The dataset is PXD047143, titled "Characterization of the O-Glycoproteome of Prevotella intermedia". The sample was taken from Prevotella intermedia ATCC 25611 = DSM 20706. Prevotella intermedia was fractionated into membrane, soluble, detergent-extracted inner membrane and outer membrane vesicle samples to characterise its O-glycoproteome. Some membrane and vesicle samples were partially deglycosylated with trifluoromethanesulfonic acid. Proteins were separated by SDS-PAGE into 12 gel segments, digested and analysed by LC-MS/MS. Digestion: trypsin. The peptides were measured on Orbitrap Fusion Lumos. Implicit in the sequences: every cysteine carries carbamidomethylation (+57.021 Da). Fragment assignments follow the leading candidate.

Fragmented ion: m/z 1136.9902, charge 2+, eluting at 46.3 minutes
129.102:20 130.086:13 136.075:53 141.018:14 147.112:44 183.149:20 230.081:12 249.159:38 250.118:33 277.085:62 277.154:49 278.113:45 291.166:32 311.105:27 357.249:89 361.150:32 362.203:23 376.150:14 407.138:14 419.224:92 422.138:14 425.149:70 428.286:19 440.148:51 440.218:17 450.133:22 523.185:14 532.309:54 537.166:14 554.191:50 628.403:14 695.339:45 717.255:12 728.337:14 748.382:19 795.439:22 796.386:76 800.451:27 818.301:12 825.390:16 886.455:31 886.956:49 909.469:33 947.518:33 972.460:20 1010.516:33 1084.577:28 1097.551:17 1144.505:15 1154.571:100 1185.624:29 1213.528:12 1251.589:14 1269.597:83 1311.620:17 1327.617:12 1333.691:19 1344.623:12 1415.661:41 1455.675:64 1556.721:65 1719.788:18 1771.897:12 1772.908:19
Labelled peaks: 1154.571: y(12) | 419.224: y(5) | 1269.597: y(13) | 796.386: y(8) | 425.149: b(3) | 1556.721: y(15) | 1455.675: y(14) | 277.085: int M[Oxidation]E | 532.309: y(6) | 136.075: imm(Y) | 440.148: int YM[Oxidation]E | 554.191: b(4) | 278.113: b(2) | 695.339: y(7) | 147.112: y(1) | 1010.516: y(10) | 909.469: y(9) | 250.118: a(2) | 361.150: b(3)-CH4SO | 291.166: y(3) | 311.105: int YM[Oxidation] | 362.203: y(4) | 129.102: y(1)-H2O | 1719.788: y(16) | 1097.551: y(11) | 1251.589: y(13)-H2O | 407.138: b(3)-H2O | 422.138: int YM[Oxidation]E-H2O | 537.166: b(4)-NH3 | 728.337: y(14)²⁺ | 130.086: y(1)-NH3 | 818.301: b(6) | 717.255: b(5)
Matches:
1) NYM[Oxidation]EYTWDGSTLTM[Dioxidation]LGAGSK	probable
Molecular formula: C97H145N23O36S2 | Mass error: -0.2 ppm | Bond coverage: 17 of 19 | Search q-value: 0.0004 | Neutral mass: 2271.966 Da